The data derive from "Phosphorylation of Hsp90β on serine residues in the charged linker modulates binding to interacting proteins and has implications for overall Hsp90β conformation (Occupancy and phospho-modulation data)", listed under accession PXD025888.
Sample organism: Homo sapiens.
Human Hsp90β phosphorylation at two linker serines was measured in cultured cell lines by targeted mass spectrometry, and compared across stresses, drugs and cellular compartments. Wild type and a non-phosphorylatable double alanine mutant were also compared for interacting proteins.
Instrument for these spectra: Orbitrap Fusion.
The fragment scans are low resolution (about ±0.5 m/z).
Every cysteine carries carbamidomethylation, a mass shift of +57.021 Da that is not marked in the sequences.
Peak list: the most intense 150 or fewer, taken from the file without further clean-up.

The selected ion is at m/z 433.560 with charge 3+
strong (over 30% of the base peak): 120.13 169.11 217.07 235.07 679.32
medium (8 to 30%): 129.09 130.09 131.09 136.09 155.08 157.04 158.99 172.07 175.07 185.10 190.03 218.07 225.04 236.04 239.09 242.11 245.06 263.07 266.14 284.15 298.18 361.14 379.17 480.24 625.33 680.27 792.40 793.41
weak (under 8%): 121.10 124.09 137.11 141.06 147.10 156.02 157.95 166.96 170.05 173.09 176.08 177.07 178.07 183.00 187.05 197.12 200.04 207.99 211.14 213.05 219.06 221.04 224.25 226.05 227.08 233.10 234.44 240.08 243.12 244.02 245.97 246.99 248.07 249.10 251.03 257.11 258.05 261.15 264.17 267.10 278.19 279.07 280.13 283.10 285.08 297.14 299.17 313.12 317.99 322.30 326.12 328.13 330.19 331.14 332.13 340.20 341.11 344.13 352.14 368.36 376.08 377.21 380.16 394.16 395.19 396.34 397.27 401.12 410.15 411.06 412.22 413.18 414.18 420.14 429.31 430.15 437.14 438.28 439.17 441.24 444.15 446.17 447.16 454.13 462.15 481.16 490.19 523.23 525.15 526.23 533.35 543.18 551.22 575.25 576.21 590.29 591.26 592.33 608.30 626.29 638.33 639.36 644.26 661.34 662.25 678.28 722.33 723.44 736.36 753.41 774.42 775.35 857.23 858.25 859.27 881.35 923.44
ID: DFLMLAQTHSK(+8)
Assignment confidence: 99%
Modified residues: a heavy SILAC label on K11
Monoisotopic mass: 1297.6580 Da
Matched intensity: 31%
Backbone bonds with an ion: 9 of 10
Protein's organism: Homo sapiens
Annotation:
155.08: y1
242.11: y2
379.17: y3
190.03: y3++
480.24: y4
608.30: y5
679.32: y6
792.40: y7
923.44: y8
263.07: b2
361.14: y3-H2O
245.06: b2-H2O
235.07: a2
120.13: imm. F
380.16: y3 iso1
481.16: y4 iso1
680.27: y6 iso1
793.41: y7 iso1